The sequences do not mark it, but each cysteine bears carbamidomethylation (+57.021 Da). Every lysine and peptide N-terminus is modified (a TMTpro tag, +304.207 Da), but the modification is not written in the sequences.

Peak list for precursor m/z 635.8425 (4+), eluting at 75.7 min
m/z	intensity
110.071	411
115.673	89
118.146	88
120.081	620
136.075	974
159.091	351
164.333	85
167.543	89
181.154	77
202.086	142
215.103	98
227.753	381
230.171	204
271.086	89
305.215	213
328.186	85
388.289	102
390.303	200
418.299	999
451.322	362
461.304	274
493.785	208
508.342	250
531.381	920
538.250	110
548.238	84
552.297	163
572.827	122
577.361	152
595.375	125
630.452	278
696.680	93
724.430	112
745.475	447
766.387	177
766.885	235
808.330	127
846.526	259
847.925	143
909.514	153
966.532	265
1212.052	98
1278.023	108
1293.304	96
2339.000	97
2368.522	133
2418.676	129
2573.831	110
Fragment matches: 418.299 [b1], 136.075 [Imm-Y], 531.381 [b2], 120.081 [Imm-F], 745.475 [b4], 110.071 [Imm-H], 451.322 [y1], 159.091 [Imm-W], 630.452 [b3], 966.532 [y8], 846.526 [b5], 508.342 [y2], 766.885 [y14++ isotope], 305.215 [cleaved tag], 390.303 [a1], 766.387 [y14++], 552.297 [y9++], 909.514 [y7], 577.361 [y3], 847.925 [y15++], 724.430 [y4], 215.103 [int(VD)], 328.186 [int(IVD)]
Proposed peptide: IIVDTYGGWGAHGGGAFS[Dehydrated]GK
Probability correct: 0.80
Neutral mass: 2539.341 Da

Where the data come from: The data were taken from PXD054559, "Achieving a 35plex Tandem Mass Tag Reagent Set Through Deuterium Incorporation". The specimen is from Homo sapiens. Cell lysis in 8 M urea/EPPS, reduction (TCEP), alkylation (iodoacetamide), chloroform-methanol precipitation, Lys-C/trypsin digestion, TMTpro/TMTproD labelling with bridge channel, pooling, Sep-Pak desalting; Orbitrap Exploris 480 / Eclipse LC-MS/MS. Sample conditions: material: cells. Digestion was done with trypsin. Fragmented by HCD.